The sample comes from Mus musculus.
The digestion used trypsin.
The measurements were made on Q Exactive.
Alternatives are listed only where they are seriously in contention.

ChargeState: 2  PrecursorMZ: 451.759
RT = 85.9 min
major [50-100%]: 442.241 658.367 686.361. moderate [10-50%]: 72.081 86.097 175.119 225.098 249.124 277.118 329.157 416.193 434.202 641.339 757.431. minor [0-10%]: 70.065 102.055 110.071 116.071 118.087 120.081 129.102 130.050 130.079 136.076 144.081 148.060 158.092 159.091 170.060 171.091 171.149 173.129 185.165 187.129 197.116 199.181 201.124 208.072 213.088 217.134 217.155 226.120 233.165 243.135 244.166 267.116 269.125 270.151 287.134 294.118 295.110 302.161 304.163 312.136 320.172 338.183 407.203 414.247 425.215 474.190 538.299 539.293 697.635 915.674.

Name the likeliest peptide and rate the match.
RGDLPFVV [good]

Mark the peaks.
ion	m/z
y1	118.087
y2	217.155
b3	329.157
b4	442.241
b5	539.293
b5^2+	270.151
b6	686.361
b4-17	425.215
a4	414.247
a6	658.367
immonium P	70.065
immonium V	72.081
immonium L/I	86.097
immonium F	120.081

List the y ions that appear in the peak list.
y1 and y2.